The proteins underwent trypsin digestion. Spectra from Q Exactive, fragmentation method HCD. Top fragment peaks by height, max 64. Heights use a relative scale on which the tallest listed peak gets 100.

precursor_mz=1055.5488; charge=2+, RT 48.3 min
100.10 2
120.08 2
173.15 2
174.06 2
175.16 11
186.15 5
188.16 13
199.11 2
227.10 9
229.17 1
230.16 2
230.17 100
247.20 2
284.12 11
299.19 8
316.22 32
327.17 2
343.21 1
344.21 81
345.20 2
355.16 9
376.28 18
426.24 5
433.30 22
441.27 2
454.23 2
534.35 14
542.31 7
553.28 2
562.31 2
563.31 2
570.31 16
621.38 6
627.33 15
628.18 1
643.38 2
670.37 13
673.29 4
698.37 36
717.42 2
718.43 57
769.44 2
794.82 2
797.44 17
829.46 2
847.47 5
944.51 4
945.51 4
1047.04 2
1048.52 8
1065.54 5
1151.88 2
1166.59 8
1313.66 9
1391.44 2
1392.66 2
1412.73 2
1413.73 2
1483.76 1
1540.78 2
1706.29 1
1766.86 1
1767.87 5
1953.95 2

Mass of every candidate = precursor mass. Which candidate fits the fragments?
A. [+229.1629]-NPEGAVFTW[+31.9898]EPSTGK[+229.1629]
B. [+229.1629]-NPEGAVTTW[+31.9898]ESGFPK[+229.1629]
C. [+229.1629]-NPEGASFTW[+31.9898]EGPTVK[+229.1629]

Result: A, [+229.1629]-NPEGAVFTW[+31.9898]EPSTGK[+229.1629].

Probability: 0.90
Annotation: 120.08: Imm-F | 199.11: internal-PE-CO | 227.10: internal-PE | 230.17: intact tag | 284.12: internal-PEG | 316.22: a1 | 344.21: b1 | 355.16: internal-PEGA | 376.28: y1 | 433.30: y2 | 441.27: b2 | 454.23: internal-PEGAV | 534.35: y3 | 542.31: a3 | 553.28: b3-NH3 | 570.31: b3 | 621.38: y4 | 627.33: b4 | 670.37: a5 | 698.37: b5 | 718.43: y5 | 769.44: a6 | 797.44: b6 | 829.46: y6-H2O | 847.47: y6 | 944.51: b7 | 945.51: b7 isotope | 1047.04: precursor-NH3^2+ | 1048.52: y7-NH3 | 1065.54: y7 | 1166.59: y8 | 1313.66: y9 | 1392.66: b10 | 1412.73: y10 | 1413.73: y10 isotope | 1483.76: y11 | 1540.78: y12